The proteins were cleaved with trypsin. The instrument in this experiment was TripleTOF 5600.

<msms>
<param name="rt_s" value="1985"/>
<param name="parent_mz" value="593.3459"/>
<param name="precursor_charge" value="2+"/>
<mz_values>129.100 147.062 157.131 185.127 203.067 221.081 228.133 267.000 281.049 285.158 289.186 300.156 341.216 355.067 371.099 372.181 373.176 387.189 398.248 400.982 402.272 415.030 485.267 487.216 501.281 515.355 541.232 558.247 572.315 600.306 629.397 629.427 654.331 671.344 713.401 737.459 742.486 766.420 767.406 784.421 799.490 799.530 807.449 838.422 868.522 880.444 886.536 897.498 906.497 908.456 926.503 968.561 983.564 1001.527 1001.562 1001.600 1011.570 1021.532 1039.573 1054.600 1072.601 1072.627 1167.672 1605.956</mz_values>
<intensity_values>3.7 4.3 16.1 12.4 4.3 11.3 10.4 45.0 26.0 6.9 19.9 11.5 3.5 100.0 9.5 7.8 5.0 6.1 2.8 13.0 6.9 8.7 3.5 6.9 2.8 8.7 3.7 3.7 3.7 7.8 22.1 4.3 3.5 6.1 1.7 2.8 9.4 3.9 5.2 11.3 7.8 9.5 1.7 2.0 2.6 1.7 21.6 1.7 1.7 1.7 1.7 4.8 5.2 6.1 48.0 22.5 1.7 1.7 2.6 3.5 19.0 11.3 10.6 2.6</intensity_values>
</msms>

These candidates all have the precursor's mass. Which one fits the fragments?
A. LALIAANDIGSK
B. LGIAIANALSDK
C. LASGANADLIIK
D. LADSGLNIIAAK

D

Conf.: confident
Explained peaks: y1-H2O+ (129.100); a2+ (157.131); b2+ (185.127); internal GLN (285.158); y3+ (289.186); b3+ (300.156); internal LNI (341.216); b4+ (387.189); y4+ (402.272); y10++ (501.281); y5+ (515.355); y6+ (629.397); b7+ (671.344); y7+ (742.486); b8-H2O+ (766.420); b8-NH3+ (767.406); b8+ (784.421); y8+ (799.490); y9-H2O+ (868.522); y9+ (886.536); b9+ (897.498); y10-H2O+ (983.564); y10+ (1001.562); b11+ (1039.573); y11-H2O+ (1054.600); y11+ (1072.601)